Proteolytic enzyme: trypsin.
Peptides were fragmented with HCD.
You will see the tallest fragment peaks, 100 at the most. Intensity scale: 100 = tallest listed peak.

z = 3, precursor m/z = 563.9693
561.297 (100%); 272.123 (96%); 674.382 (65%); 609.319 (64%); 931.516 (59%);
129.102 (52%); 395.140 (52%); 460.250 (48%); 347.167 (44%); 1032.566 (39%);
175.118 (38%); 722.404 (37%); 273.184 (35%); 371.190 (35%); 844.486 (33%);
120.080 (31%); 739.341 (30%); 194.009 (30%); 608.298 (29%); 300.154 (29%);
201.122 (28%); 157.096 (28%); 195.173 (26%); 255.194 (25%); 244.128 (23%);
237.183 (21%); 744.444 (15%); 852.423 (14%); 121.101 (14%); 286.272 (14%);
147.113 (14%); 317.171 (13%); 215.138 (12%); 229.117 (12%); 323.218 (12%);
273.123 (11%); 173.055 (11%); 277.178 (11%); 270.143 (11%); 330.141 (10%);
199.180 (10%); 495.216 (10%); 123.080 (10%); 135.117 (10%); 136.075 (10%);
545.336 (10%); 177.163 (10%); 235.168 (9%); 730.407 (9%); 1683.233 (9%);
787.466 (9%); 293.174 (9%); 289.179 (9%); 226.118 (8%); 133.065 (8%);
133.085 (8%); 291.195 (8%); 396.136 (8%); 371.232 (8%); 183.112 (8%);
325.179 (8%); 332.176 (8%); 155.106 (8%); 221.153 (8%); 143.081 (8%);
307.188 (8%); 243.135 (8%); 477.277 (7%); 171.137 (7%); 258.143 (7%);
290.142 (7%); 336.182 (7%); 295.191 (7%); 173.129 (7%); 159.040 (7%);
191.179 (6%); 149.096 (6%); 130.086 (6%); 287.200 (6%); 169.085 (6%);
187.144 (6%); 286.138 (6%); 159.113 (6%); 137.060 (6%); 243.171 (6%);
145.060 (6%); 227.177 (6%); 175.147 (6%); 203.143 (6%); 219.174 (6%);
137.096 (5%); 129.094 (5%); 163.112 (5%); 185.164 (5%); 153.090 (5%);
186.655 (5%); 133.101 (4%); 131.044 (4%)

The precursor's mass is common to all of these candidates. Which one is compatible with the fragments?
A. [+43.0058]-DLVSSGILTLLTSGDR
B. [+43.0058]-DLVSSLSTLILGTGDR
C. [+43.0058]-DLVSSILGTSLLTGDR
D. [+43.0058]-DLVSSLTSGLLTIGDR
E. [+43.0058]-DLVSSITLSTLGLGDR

D; [+43.0058]-DLVSSLTSGLLTIGDR.

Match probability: 99%
Assigned peaks: a1 (131.044) | b1 (159.040) | y1 (175.118) | a2 (244.128) | int SGL (258.143) | b2 (272.123) | int IGD (286.138) | y2 (290.142) | y3-NH3 (330.141) | y3 (347.167) | b3 (371.190) | y4 (460.250) | y5 (561.297) | y6 (674.382) | y7 (787.466) | y8 (844.486) | y9 (931.516) | y10 (1032.566)